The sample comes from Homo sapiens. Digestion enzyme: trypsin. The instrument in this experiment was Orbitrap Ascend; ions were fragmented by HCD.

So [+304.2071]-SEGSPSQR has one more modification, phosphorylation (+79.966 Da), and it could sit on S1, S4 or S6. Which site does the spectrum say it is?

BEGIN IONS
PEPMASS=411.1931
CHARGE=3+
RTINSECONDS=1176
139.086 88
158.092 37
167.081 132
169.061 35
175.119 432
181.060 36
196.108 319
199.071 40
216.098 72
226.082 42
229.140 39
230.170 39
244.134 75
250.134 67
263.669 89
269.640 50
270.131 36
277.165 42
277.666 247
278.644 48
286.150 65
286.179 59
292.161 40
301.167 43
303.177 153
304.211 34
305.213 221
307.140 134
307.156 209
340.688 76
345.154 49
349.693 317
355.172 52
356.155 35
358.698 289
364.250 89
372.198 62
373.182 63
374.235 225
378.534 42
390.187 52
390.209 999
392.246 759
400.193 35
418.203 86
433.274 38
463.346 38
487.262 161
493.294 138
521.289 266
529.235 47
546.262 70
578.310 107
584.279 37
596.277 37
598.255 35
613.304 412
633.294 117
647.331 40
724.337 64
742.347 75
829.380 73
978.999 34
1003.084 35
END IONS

Evidence: y4 2+ at 244.134, y3 at 390.209 and y4 at 487.262. Fits S4. Does not fit S6. Modification at S4 explains b1 at 392.246, b2 at 521.289 and b3 at 578.310; modification at S1 does not. [+304.2071]-SEGS[+79.9663]PSQR, with S4 as the site.

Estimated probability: 0.99
Ions assigned: y1-NH3 at 158.092 | y1 at 175.119 | SQ internal at 216.098 | y4 2+ at 244.134 | y5-H3PO4 2+ at 278.644 | y2-NH3 at 286.150 | y2 at 303.177 | intact tag at 305.213 | y6-H3PO4 2+ at 307.156 | a1 at 364.250 | y3-H2O at 372.198 | y3-NH3 at 373.182 | parent-H3PO4 3+ at 378.534 | y3 at 390.209 | b1 at 392.246 | y4 at 487.262 | a2 at 493.294 | b2 at 521.289 | b3 at 578.310 | y6-H3PO4 at 613.304 | b4-H3PO4 at 647.331 | y7-H3PO4 at 742.347